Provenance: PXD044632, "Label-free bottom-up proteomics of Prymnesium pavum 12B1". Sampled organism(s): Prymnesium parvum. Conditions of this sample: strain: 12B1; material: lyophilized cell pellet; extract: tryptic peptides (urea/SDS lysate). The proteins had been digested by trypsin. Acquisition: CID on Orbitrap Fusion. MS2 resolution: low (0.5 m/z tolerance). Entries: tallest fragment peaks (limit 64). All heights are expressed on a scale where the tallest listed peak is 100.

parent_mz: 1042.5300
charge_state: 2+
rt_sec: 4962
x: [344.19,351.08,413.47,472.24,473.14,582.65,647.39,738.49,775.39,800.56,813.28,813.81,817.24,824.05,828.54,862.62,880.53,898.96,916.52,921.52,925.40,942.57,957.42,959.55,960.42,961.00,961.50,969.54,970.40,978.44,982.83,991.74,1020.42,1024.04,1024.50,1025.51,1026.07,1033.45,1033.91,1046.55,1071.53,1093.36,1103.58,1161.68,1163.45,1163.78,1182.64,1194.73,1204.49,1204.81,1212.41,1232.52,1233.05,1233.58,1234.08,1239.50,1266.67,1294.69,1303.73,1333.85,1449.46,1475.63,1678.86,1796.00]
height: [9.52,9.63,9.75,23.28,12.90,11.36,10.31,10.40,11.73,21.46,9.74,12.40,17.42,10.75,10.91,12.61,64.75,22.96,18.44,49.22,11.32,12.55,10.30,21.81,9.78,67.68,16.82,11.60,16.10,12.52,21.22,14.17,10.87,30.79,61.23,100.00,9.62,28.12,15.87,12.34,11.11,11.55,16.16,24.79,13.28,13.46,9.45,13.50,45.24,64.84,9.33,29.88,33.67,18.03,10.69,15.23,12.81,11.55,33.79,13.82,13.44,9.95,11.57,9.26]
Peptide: SLSPSHTAVPADIGTFDGIAK
Confidence: fairly confident, 90%
Monoisotopic mass: 2083.0586 Da
Mass error: -6.3 ppm
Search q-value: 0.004
Species: Prymnesium parvum
Order taken from the database: S1-L2, P4-S5, T7-A8, P10-D12, I13-A20
Labelled peaks: 472.24: b5, 738.49: y15^2, 880.53: b9, 898.96: y18^2, 921.52: y9, 942.57: y19^2, 959.55: b10-18, 960.42: b10-18 iso1, 969.54: b20^2, 1033.45: precursor-18^2, 1163.45: b12, 1204.81: y12, 1303.73: y13, 1678.86: b17-18